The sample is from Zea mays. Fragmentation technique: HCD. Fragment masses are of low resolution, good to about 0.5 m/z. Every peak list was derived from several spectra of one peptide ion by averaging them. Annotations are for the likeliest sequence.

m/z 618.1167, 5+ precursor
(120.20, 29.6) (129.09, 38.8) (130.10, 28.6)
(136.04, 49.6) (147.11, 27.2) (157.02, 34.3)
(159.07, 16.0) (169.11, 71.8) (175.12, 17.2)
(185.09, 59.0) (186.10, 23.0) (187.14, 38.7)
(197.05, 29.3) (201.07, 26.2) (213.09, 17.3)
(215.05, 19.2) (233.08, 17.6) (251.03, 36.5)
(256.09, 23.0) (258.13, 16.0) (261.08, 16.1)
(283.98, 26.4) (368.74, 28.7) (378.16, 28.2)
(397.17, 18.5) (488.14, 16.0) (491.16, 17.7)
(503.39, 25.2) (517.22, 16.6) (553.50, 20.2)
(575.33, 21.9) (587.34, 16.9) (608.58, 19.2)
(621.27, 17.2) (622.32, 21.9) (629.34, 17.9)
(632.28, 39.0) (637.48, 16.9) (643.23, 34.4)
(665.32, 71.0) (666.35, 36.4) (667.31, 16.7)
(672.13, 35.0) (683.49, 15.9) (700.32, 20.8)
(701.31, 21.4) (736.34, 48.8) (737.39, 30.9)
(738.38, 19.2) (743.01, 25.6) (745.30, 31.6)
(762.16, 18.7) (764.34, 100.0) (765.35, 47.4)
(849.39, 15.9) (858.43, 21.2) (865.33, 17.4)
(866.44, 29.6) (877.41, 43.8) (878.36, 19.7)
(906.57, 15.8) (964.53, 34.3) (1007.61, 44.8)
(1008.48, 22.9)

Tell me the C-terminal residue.
K = lysine.

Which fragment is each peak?
147.11 is y1+; 397.17 is y3+; 622.32 is y10++; 743.01 is y13++; 643.23 is y17+++; 1007.61 is y18++; 169.11 is b2+; 665.32 is b7+; 764.34 is b8+; 877.41 is b9+; 629.34 is b13++; 701.31 is b21+++; 129.09 is y1-H2O+; 906.57 is y16-H2O++; 672.13 is y18+++ or y11++; 666.35 is b7+ iso1; 765.35 is b8+ iso1; 878.36 is b9+ iso1

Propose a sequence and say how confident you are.
APRPDAGVLPVSPDDDAAVKEEANFQHLK (confidence 99%)

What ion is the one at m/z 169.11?
The peak at m/z 169.11 belongs to b2+, i.e. the first 2 residues (AP), charge 1+.

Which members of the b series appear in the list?
b2, b7, b8, b9, b13 and b21.

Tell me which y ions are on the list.
y1, y3, y10, y13, y17 and y18.